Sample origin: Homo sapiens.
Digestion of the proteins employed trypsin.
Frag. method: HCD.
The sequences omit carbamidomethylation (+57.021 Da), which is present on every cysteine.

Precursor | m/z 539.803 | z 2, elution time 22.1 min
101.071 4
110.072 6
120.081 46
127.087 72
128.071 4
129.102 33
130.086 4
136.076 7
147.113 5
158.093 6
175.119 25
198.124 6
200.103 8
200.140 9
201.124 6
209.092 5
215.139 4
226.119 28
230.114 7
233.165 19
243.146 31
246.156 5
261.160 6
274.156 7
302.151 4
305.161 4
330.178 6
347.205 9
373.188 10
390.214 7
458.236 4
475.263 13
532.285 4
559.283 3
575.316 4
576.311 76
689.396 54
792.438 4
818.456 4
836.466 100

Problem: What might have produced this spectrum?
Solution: [Carbamyl]-AKFITQTAR
Confidence: 0.99

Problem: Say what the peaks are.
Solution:
imm. Q: 101.071
imm. F: 120.081
y1-NH3: 158.093
y1: 175.119
int(IT): 215.139
b2-NH3: 226.119
int(TQ): 230.114
int(FI-CO): 233.165
b2: 243.146
y2: 246.156
int(FI): 261.160
y3-NH3: 330.178
y3: 347.205
b3-NH3: 373.188
b3: 390.214
y4-NH3: 458.236
y4: 475.263
y5-NH3: 559.283
y5: 576.311
y6: 689.396
y7-H2O: 818.456
y7: 836.466

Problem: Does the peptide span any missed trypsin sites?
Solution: The chain stayed uncut after K2, which makes 1.

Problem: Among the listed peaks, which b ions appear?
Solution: b2 and b3.

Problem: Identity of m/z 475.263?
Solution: m/z 475.263 is assigned as y4, that is, the last 4 residues (QTAR), charge 1+.